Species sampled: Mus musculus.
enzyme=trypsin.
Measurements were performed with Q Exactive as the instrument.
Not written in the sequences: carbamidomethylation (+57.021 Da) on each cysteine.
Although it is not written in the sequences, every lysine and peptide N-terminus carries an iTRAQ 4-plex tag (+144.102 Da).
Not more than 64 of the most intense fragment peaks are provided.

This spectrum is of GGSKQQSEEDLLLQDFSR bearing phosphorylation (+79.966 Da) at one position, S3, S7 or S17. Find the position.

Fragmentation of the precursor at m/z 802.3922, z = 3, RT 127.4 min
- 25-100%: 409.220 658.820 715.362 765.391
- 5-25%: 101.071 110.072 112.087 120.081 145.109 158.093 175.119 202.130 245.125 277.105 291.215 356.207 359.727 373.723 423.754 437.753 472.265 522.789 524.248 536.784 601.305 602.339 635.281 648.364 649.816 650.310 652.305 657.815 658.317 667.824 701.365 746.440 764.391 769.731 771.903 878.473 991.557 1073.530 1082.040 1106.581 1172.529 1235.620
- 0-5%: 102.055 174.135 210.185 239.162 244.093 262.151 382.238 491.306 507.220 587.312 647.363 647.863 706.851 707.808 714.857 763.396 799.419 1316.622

Checked against b5++ at 373.723, b6++ at 437.753 and b5 at 746.440: S7 fits, no fit for S3. The ions y3 at 409.220, y6 at 765.391 and y7 at 878.473 fit S7 and not S17. The modification resides on S7; written in full, GGSKQQS[+79.9663]EEDLLLQDFSR.

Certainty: very high
Identified fragments: 101.071 = imm Q, 102.055 = imm E, 112.087 = imm R-NH3, 120.081 = imm F, 145.109 = intact tag, 158.093 = y1-NH3, 174.135 = a1, 175.119 = y1, 202.130 = b1, 244.093 = internal-QD, 245.125 = y2-NH3, 262.151 = y2, 373.723 = b5++, 409.220 = y3, 437.753 = b6++, 472.265 = b7-H3PO4++, 507.220 = y4-NH3, 524.248 = y4, 536.784 = b8-H3PO4++, 601.305 = b9-H3PO4++, 635.281 = y5-NH3, 652.305 = y5, 658.820 = b10-H3PO4++, 707.808 = b10++, 715.362 = b11-H3PO4++, 746.440 = b5, 765.391 = y6, 769.731 = precursor-H3PO4+++, 771.903 = b12-H3PO4++, 878.473 = y7, 991.557 = y8, 1106.581 = y9, 1235.620 = y10, 1316.622 = b10-H3PO4